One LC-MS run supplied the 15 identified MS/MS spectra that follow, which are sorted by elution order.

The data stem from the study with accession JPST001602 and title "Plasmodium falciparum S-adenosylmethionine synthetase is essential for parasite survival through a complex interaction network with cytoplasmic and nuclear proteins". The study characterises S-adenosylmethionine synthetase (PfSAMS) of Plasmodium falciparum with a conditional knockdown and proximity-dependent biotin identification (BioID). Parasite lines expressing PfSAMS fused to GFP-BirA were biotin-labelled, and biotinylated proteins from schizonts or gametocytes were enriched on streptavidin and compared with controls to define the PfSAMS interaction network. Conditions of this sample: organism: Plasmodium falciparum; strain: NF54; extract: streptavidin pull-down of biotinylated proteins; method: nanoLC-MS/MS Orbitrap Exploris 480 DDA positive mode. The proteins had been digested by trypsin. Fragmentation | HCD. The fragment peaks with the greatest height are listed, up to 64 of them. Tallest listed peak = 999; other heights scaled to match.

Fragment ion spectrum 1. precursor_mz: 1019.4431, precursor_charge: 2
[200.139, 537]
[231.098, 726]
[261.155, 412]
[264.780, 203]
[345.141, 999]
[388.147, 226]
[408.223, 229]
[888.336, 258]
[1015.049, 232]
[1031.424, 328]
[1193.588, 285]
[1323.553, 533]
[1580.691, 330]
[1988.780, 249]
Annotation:
- 261.16: y2 +NK
- 408.22: y3 +F
- 1323.55: y11
- 231.10: b2 +TE
- 345.14: b3 +N
Candidate peptides:
- TENIQENNNDTNNEFNK, 0.90

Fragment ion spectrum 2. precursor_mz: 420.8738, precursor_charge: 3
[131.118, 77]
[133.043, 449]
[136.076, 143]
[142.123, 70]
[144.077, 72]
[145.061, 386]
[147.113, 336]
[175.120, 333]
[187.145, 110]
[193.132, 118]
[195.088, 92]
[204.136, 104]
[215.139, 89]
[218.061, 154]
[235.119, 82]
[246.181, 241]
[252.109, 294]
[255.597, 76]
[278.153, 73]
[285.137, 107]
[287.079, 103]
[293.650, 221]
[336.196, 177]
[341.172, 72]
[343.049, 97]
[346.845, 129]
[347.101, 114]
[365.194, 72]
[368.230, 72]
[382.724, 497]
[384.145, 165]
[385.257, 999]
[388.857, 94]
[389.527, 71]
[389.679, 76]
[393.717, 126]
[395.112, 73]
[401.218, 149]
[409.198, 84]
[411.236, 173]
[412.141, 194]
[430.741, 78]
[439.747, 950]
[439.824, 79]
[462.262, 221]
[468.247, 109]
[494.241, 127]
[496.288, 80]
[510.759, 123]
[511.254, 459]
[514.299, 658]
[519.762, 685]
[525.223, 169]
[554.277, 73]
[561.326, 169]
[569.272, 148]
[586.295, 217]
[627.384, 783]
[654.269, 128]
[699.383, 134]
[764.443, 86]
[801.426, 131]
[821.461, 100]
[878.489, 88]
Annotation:
- 147.11: y1 +K
- 204.14: y2 +G
- 468.25: y4 +TY
- 801.43: y7 +PHV
- 401.22: y7^2
- 133.04: C(cam) immonium
- 136.08: Y immonium
Candidate peptides:
- IC[+57.0215]GEPHVTYGK, 0.90

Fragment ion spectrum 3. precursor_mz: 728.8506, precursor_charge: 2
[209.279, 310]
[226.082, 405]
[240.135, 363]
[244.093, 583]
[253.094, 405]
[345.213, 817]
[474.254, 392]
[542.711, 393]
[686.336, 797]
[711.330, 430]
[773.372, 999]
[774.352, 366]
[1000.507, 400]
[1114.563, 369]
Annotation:
- 345.21: y3 +PTK
- 474.25: y4 +E
- 686.34: y6 +PD
- 773.37: y7 +S
- 1000.51: y9 +NI
- 244.09: b2 +EN
- 226.08: b2-H2O
Candidate peptides:
- ENVNNISPDEPTK, 0.99

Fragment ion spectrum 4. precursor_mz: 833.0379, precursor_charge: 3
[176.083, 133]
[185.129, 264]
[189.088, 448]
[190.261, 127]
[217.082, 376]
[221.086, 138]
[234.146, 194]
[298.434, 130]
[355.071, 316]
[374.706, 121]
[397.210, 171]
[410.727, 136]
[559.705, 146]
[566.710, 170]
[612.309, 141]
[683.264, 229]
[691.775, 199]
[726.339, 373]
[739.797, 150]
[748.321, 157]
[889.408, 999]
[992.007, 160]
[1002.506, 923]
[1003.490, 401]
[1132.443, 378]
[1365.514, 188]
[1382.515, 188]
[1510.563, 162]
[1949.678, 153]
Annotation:
- 234.15: y2 +SK
- 397.21: y3 +Y
- 612.31: y5 +NT
- 726.34: y6 +N
- 889.41: y7 +Y
- 1002.51: y8 +I
- 217.08: b2 +SE
- 1382.52: b12
- 691.78: b12^2
- 748.32: b13^2 +I
- 1365.51: b12-NH3
- 683.26: b12-NH3^2
- 739.80: b13-NH3^2
- 189.09: a2
Candidate peptides:
- SEQNTNNHNDNNIIYNNTYSK, 0.90

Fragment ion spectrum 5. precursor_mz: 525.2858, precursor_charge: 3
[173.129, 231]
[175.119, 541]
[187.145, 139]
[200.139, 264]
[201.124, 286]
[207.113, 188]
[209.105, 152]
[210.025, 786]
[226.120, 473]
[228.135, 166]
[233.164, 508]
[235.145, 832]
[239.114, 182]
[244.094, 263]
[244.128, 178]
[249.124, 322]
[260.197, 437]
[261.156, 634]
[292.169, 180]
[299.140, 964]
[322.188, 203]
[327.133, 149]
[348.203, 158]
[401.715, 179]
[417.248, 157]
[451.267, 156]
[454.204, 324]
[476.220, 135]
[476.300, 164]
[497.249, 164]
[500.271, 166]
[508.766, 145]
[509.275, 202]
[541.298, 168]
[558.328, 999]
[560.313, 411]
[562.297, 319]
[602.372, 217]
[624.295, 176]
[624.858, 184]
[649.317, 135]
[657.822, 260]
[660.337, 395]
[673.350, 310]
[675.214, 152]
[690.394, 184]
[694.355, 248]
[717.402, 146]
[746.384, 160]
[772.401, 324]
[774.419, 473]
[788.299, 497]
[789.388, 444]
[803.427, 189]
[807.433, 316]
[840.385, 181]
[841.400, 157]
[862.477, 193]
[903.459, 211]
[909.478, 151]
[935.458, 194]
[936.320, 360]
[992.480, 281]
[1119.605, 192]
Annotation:
- 261.16: y2 +NK
- 558.33: y5 +PSI
- 673.35: y6 +D
- 909.48: y8 +HV
- 1119.61: y10 +PL
- 560.31: y10^2
- 327.13: b2 +YY
- 401.72: b6^2
- 508.77: b8^2 +VD
- 244.13: y2-NH3
- 541.30: y5-NH3
- 299.14: a2
- 348.20: internal PLH
- 476.30: internal KPLH
- 562.30: internal PLHVD
Candidate peptides:
- YYKPLHVDPSINK, 0.99

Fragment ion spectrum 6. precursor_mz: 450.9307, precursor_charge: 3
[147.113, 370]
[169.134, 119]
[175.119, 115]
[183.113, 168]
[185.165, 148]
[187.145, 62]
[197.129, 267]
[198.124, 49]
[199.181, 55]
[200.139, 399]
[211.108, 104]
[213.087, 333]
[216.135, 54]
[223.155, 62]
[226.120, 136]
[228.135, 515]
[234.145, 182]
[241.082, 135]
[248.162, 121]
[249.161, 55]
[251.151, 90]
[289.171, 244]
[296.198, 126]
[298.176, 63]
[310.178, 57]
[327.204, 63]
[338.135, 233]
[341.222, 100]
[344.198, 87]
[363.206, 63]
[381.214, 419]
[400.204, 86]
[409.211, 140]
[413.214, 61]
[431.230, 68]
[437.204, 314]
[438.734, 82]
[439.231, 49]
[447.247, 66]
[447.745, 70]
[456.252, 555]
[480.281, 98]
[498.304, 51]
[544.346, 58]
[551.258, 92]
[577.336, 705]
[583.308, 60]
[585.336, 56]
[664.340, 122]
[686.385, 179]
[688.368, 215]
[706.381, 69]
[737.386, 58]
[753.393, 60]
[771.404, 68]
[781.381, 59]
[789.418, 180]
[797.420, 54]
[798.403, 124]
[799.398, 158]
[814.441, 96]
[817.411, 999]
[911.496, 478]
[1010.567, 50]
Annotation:
- 147.11: y1 +K
- 248.16: y2 +T
- 498.30: y4 +HI
- 585.34: y5 +S
- 686.39: y6 +T
- 814.44: y7 +Q
- 911.50: y8 +P
- 456.25: y8^2
- 1010.57: y9 +V
- 228.14: b2 +IN
- 341.22: b3 +I
- 797.42: y7-NH3
- 447.25: y8-H2O^2
- 211.11: b2-NH3
- 200.14: a2
- 327.20: internal NIV
- 439.23: internal TSHI
- 551.26: internal PQTSH
- 664.34: internal PQTSHI
- 447.75: y8-H2O^2 M+1
Candidate peptides:
- INIVPQTSHITK, 0.99

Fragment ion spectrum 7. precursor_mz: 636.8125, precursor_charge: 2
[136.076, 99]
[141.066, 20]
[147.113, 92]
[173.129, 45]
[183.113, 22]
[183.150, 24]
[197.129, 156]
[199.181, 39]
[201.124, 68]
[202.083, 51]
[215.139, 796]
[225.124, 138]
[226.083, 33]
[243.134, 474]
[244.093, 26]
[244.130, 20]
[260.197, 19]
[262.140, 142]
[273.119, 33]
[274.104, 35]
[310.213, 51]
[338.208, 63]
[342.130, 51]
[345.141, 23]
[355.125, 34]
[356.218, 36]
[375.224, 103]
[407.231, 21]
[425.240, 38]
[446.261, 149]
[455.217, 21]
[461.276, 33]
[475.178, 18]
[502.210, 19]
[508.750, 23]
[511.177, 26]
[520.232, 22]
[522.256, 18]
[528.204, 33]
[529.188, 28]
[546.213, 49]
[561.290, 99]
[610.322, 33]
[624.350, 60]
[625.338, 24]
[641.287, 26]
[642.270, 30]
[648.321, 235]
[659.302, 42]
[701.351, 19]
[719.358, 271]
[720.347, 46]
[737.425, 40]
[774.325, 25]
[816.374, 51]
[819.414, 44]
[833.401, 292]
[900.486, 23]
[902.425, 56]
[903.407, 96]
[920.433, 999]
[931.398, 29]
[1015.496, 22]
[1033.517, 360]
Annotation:
- 147.11: y1 +K
- 260.20: y2 +L
- 461.28: y4 +SN
- 737.43: y6 +IY
- 900.49: y7 +Y
- 244.09: b2 +EN
- 226.08: b2-H2O
- 355.13: b3-H2O
- 345.14: a3
- 136.08: Y immonium
Candidate peptides:
- ENEYIYSNLK, 0.90

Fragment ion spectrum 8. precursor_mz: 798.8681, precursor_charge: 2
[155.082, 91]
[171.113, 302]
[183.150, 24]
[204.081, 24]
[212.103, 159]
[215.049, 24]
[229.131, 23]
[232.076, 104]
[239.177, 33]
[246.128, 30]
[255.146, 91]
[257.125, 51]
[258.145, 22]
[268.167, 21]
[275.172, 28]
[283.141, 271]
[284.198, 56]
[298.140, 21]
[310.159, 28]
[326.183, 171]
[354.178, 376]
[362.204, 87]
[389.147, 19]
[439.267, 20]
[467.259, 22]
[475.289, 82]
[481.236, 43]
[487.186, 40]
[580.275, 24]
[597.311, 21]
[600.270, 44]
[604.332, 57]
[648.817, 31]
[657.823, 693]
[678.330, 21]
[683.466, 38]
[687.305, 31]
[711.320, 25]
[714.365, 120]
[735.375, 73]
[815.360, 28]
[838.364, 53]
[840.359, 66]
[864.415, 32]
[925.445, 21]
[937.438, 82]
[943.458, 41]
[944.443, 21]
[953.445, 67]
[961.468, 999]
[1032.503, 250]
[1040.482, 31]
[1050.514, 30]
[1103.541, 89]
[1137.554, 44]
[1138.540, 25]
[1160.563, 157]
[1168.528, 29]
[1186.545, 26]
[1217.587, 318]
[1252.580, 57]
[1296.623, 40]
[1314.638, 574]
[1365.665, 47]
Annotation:
- 678.33: y6
- 838.36: y7 +C[+57.0215]
- 937.44: y8 +V
- 1050.51: y9 +I
- 1137.55: y10 +S
- 1252.58: y11 +D
- 1365.67: y12 +L
- 232.08: b2 +AC[+57.0215]
- 1032.50: y9-H2O
- 204.08: a2
Candidate peptides:
- AC[+57.0215]LDSIVC[+57.0215]SEDSLK, 0.90
Probably mixed in: AVLPGGAAPEMELSQK, 2+, precursor 799.42. Ions: b2 171.11, y2 275.17, b3 284.20, y3 362.20, y4 475.29, y5 604.33, y6 735.38, y7 864.42, y8 961.47, y10 1103.54, y11 1160.56, y12 1217.59, y13 1314.64

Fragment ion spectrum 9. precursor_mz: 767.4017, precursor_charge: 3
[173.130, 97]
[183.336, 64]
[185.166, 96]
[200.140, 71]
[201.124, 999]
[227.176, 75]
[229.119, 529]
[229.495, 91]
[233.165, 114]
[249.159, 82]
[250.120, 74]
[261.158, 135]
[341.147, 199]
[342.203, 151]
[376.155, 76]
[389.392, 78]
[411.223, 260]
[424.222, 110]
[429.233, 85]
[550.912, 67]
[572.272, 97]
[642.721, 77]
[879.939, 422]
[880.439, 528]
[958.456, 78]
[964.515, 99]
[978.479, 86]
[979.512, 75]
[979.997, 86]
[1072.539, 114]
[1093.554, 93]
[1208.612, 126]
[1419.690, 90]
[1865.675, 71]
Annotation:
- 424.22: y3 +NYK
- 958.46: y7
- 879.94: y14^2
- 980.00: y16^2 +SL
- 229.12: b2 +DI
- 342.20: b3 +L
- 429.23: b4 +S
- 979.51: b9
- 411.22: b4-H2O
- 201.12: a2
- 227.18: internal IL
- 341.15: internal PEN
- 880.44: y14^2 M+1
Candidate peptides:
- DILSLPENPLHLYELENYK, 0.90

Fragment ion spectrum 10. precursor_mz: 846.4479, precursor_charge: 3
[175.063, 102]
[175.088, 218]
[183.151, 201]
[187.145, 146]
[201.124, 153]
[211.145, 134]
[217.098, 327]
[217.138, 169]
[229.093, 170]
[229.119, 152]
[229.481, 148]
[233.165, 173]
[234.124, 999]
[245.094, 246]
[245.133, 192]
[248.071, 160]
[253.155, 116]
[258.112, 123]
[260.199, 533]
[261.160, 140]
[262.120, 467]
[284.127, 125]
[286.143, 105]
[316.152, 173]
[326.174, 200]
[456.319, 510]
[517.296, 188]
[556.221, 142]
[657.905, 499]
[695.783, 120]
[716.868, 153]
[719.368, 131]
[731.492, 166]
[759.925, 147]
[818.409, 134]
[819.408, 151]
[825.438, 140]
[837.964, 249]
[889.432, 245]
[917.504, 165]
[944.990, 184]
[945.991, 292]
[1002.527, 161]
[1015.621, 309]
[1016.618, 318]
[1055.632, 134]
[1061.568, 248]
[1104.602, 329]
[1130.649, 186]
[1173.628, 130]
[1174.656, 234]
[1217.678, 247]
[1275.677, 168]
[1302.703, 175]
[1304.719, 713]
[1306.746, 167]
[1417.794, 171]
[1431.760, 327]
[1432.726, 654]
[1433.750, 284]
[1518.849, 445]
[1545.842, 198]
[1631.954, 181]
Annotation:
- 260.20: y2 +LK
- 456.32: y4 +PV
- 731.49: y6 +FK
- 1104.60: y9 +DEE
- 1217.68: y10 +L
- 1304.72: y11 +S
- 1417.79: y12 +L
- 1518.85: y13 +T
- 759.93: y13^2
- 1631.95: y14 +I
- 262.12: b2 +NF
- 1433.75: b13
- 245.09: b2-NH3
- 234.12: a2
- 316.15: internal SDL
Candidate peptides:
- NFNNTSDLITLSLDEEFKPVLK, 0.90

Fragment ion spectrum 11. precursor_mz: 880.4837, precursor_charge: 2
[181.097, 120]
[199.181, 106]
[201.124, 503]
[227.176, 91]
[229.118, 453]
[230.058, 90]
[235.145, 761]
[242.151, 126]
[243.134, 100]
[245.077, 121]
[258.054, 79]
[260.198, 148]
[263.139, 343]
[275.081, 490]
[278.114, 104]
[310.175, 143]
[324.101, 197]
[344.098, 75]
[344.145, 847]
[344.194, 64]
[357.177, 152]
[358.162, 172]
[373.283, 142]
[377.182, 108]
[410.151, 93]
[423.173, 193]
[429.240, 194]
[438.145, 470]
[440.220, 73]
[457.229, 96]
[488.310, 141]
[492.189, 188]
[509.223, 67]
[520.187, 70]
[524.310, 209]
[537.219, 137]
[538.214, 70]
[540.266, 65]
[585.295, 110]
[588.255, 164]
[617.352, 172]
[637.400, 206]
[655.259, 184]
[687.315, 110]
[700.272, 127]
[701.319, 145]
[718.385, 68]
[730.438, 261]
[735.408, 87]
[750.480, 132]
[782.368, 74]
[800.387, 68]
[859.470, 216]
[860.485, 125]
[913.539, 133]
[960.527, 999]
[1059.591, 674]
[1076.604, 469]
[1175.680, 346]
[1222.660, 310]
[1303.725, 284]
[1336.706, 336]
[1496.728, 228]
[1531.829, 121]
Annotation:
- 310.18: y2 +YK
- 524.31: y4 +TL
- 637.40: y5 +L
- 750.48: y6 +L
- 913.54: y7 +Y
- 1076.60: y8 +Y
- 1175.68: y9 +V
- 1303.73: y10 +Q
- 1531.83: y12 +DI
- 229.12: b2 +VE
- 344.15: b3 +D
- 457.23: b4 +I
- 585.30: b5 +Q
- 1059.59: y8-NH3
- 201.12: a2
- 357.18: internal DIQ
- 358.16: internal EDI
- 440.22: internal YYL
Candidate peptides:
- VEDIQVYYLLTLYK, 0.99
Probably mixed in: VYC[+57.0215]NYVTEIEDLIK, 2+, precursor 879.94. Ions: y2 260.20, b2 263.14, y3 373.28, b3 423.17, y4 488.31, y5 617.35, b5 700.27, y6 730.44, y8 960.53, y10 1222.66, y11 1336.71, y12 1496.73

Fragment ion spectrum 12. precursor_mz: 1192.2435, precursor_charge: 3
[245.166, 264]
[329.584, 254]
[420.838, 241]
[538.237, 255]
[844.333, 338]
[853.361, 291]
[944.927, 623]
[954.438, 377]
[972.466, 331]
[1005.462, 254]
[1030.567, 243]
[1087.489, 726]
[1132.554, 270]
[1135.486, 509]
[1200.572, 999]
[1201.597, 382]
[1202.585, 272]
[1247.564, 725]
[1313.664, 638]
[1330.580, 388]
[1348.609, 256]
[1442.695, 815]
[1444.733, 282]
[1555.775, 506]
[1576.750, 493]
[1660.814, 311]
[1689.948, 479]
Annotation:
- 972.47: y8
- 1087.49: y9 +D
- 1200.57: y10 +L
- 1313.66: y11 +I
- 1442.70: y12 +E
- 1555.78: y13 +I
- 1005.46: b8
- 1247.56: b10 +EI
- 1348.61: b11 +T
- 1576.75: b13 +LD
- 954.44: y8-H2O
- 1330.58: b11-H2O
- 944.93: b16-H2O^2
Candidate peptides:
- FNTLNHDYEITLDENSLIEILDEENENIPK, 0.90

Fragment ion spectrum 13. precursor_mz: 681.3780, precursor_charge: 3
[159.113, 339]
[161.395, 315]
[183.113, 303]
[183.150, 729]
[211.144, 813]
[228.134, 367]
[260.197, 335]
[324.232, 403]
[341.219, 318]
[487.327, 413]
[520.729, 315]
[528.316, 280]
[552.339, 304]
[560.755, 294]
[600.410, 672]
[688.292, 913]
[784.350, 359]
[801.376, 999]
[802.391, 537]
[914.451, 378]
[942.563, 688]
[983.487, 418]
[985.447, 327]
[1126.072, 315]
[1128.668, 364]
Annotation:
- 260.20: y2 +IK
- 487.33: y4 +NL
- 600.41: y5 +I
- 942.56: y8 +NDL
- 1128.67: y10 +SV
- 688.29: b6
- 801.38: b7 +I
- 914.45: b8 +L
- 784.35: b7-NH3
- 983.49: b9-H2O
- 228.13: internal IN
- 341.22: internal LIN
Candidate peptides:
- KNDNTDILSVNDLINLIK, 0.90

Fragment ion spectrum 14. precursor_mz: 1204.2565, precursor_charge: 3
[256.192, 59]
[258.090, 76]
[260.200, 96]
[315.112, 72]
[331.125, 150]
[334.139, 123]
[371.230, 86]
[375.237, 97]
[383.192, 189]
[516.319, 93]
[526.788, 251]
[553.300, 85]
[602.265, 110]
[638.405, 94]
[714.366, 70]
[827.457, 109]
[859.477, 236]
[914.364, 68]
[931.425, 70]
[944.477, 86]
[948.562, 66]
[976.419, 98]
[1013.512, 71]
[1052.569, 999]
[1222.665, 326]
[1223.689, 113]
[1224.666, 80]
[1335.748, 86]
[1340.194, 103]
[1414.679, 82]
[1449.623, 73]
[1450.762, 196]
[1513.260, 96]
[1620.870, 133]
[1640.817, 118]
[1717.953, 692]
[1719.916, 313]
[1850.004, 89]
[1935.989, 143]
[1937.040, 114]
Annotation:
- 375.24: y3 +SIR
- 714.37: y6 +AMH
- 827.46: y7 +L
- 1052.57: y9 +PQ
- 526.79: y9^2
- 1222.67: y11 +GI
- 1335.75: y12 +I
- 1450.76: y13 +D
- 1620.87: y15 +GI
- 1717.95: y16 +P
- 859.48: y16^2
- 1935.99: y18 +SM
- 1340.19: y26^2
- 1640.82: y32^2
- 331.13: b3 +NDT
- 914.36: b9-H2O
- 258.09: internal PC[+57.0215]
- 315.11: internal PC[+57.0215]G
- 383.19: internal PGID
- 553.30: internal PGIDIG
- 602.27: internal PC[+57.0215]GSTV
Candidate peptides:
- NDTPC[+57.0215]GSTVGSMVAANLSMPGIDIGIPQLAMHSIR, 0.90

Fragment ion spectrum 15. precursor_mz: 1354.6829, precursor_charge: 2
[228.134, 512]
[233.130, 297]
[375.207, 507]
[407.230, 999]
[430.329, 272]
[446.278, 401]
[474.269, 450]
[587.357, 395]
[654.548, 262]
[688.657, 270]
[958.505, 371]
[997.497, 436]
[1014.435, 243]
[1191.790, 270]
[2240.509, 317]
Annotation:
- 407.23: y3 +PYK
- 997.50: y8
- 228.13: b2 +IN
- 375.21: b3 +F
- 474.27: b4 +V
- 587.36: b5 +L
- 958.51: b8 +LEE
- 446.28: a4
Candidate peptides:
- INFVLLEENYFDTIEFNSIPYK, 0.90